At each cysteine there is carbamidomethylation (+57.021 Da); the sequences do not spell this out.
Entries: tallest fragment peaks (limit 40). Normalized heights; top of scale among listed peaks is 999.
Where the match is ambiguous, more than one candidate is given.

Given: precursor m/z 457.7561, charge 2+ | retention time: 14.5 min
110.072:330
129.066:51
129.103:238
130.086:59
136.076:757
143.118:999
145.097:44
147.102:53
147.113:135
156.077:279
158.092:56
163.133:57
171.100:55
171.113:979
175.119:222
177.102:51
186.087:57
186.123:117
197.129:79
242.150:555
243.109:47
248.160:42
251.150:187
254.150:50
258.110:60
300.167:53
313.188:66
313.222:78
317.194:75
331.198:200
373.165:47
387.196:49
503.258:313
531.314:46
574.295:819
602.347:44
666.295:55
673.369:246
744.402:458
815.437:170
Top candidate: VAAVAGEAAR
Assignment confidence: almost certain
Theoretical neutral mass: 913.4981 Da
Intensity explained: 62%
Cleavages seen: 7 of 9
Labelled peaks:
110.072:330 [?]
129.066:51 [int(AG)]
129.103:238 [?]
130.086:59 [?]
136.076:757 [?]
143.118:999 [a2]
145.097:44 [?]
147.102:53 [?]
147.113:135 [?]
156.077:279 [?]
158.092:56 [y1-NH3]
163.133:57 [?]
171.100:55 [?]
171.113:979 [b2]
175.119:222 [y1]
177.102:51 [?]
186.087:57 [?]
186.123:117 [?]
197.129:79 [?]
242.150:555 [b3]
243.109:47 [?]
248.160:42 [?]
251.150:187 [?]
254.150:50 [?]
258.110:60 [int(AGE)]
300.167:53 [y3-NH3]
313.188:66 [int(AAVA)]
313.222:78 [?]
317.194:75 [y3]
331.198:200 [?]
373.165:47 [?]
387.196:49 [?]
503.258:313 [y5]
531.314:46 [?]
574.295:819 [y6]
602.347:44 [?]
666.295:55 [?]
673.369:246 [y7]
744.402:458 [y8]
815.437:170 [y9]

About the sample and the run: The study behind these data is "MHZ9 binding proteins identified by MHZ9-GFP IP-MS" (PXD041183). The sample material stems from Oryza sativa. Seedlings treated with ethylene, proteins extracted in NP-40 IP buffer, GFP-Trap bead immunoprecipitation, elution in SDS loading buffer; LC-MS/MS on a Q Exactive. Recorded for this sample: material: etiolated seedlings; treatment: ethylene; dose: 10 μL/L; time: 8 h ethylene, 2-day-old seedlings; extract: GFP-Trap immunoprecipitation. Proteins were digested with trypsin. The peptides were measured on Q Exactive.